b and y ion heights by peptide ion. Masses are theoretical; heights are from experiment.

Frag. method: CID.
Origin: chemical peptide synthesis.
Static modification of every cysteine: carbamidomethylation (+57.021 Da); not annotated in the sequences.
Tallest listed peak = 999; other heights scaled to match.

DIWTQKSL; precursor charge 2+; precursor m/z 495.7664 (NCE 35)
1) 859.431 : 328 b7
2) 772.399 : 171 b6
3) 762.414 : 999 y6
4) 644.304 : 143 b5
5) 576.335 : 414 y5
6) 516.245 : 100 b4
7) 475.287 : 185 y4
8) 438.253 : 14 y7^2
9) 430.219 : 328 b7^2
10) 415.198 : 200 b3
11) 386.703 : 57 b6^2
12) 381.711 : 614 y6^2
13) 347.229 : 114 y3
14) 229.118 : 285 b2
15) 219.134 : 171 y2

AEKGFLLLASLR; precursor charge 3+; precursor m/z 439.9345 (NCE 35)
1) 872.524 : 30 b8
2) 759.440 : 470 b7
3) 672.440 : 50 y6
4) 646.356 : 190 b6
5) 572.342 : 10 b11^2
6) 559.356 : 519 y5
7) 533.272 : 10 b5
8) 515.800 : 70 b10^2
9) 472.284 : 410 b9^2
10) 446.272 : 999 y4
11) 380.224 : 500 b7^2
12) 375.235 : 460 y3
13) 336.724 : 130 y6^2
14) 329.182 : 110 b3
15) 323.682 : 40 b6^2
16) 288.203 : 40 y2
17) 280.182 : 460 y5^2
18) 223.640 : 30 y4^2
19) 201.087 : 20 b2
20) 175.119 : 20 y1

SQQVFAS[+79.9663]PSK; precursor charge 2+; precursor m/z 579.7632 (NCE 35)
1) 1012.414 : 30 b9
2) 943.428 : 330 y8
3) 925.382 : 160 b8
4) 828.329 : 30 b7
5) 815.370 : 529 y7
6) 716.302 : 999 y6
7) 661.330 : 270 b6
8) 590.293 : 130 b5
9) 569.233 : 340 y5
10) 536.247 : 120 y9^2
11) 498.196 : 480 y4
12) 472.218 : 140 y8^2
13) 443.225 : 490 b4
14) 408.189 : 20 y7^2
15) 358.654 : 10 y6^2
16) 344.156 : 280 b3
17) 331.198 : 190 y3
18) 234.145 : 40 y2
19) 216.098 : 390 b2

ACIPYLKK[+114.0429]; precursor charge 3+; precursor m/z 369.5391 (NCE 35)
1) 762.451 : 70 y5
2) 665.398 : 50 y4
3) 605.275 : 30 b5
4) 518.286 : 50 y7^2
5) 502.335 : 90 y3
6) 442.212 : 40 b4
7) 438.271 : 999 y6^2
8) 423.731 : 10 b7^2
9) 389.251 : 70 y2
10) 381.729 : 410 y5^2
11) 345.159 : 100 b3
12) 333.203 : 30 y4^2
13) 261.156 : 40 y1
14) 251.671 : 10 y3^2
15) 232.075 : 320 b2

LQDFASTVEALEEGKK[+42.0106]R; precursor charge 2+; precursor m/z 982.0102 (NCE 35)
1) 1788.901 : 80 b16
2) 1721.870 : 110 y15
3) 1618.796 : 20 b15
4) 1606.844 : 50 y14
5) 1490.701 : 10 b14
6) 1459.775 : 270 y13
7) 1433.679 : 30 b13
8) 1388.738 : 619 y12
9) 1304.637 : 40 b12
10) 1301.706 : 440 y11
11) 1200.658 : 569 y10
12) 1175.594 : 40 b11
13) 1101.590 : 999 y9
14) 1062.510 : 40 b10
15) 991.473 : 20 b9
16) 972.547 : 999 y8
17) 925.468 : 110 y16^2
18) 901.510 : 380 y7
19) 894.954 : 20 b16^2
20) 862.430 : 70 b8
21) 861.439 : 390 y15^2
22) 809.902 : 30 b15^2
23) 803.925 : 579 y14^2
24) 788.426 : 480 y6
25) 763.362 : 40 b7
26) 730.391 : 90 y13^2
27) 694.873 : 90 y12^2
28) 662.314 : 30 b6
29) 659.383 : 340 y5
30) 651.357 : 20 y11^2
31) 600.833 : 30 y10^2
32) 575.282 : 60 b5
33) 551.299 : 10 y9^2
34) 530.341 : 310 y4
35) 504.245 : 40 b4
36) 486.777 : 30 y8^2
37) 473.319 : 40 y3
38) 357.177 : 70 b3
39) 345.224 : 60 y2

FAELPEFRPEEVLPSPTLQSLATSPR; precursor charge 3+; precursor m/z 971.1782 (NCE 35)
1) 1741.880 : 30 b15
2) 1557.795 : 390 b13
3) 1467.817 : 30 y14
4) 1444.711 : 100 b12
5) 1354.733 : 999 y13
6) 1347.211 : 20 y24^2
7) 1345.642 : 20 b11
8) 1320.681 : 50 b24^2
9) 1282.690 : 60 y23^2
10) 1277.165 : 130 b23^2
11) 1257.680 : 60 y12
12) 1226.148 : 769 y22^2
13) 1216.600 : 40 b10
14) 1191.123 : 70 b21^2
15) 1170.648 : 220 y11
16) 1134.581 : 30 b20^2
17) 1113.100 : 50 y20^2
18) 1091.065 : 50 b19^2
19) 1073.595 : 30 y10
20) 1039.566 : 10 y19^2
21) 1027.036 : 40 b18^2
22) 990.504 : 40 b8
23) 961.515 : 50 y18^2
24) 871.443 : 150 b15^2
25) 859.463 : 100 y8
26) 834.403 : 20 b7
27) 827.927 : 70 b14^2
28) 779.401 : 699 b13^2
29) 734.412 : 170 y14^2
30) 731.405 : 120 y7
31) 722.859 : 569 b12^2
32) 687.335 : 10 b6
33) 677.870 : 859 y13^2
34) 673.325 : 50 b11^2
35) 644.373 : 30 y6
36) 629.344 : 10 y12^2
37) 608.803 : 10 b10^2
38) 585.828 : 240 y11^2
39) 531.289 : 100 y5
40) 461.239 : 120 b4
41) 460.251 : 40 y4
42) 359.204 : 40 y3
43) 348.155 : 60 b3

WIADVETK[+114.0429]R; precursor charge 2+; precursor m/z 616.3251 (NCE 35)
1) 1057.531 : 30 b8
2) 1045.564 : 20 y8
3) 932.480 : 999 y7
4) 861.442 : 230 y6
5) 815.393 : 30 b7
6) 746.416 : 160 y5
7) 714.346 : 30 b6
8) 647.347 : 300 y4
9) 585.303 : 150 b5
10) 529.269 : 20 b8^2
11) 523.285 : 50 y8^2
12) 518.305 : 140 y3
13) 486.235 : 80 b4
14) 466.743 : 90 y7^2
15) 417.257 : 60 y2
16) 373.711 : 20 y5^2
17) 371.208 : 90 b3
18) 300.171 : 220 b2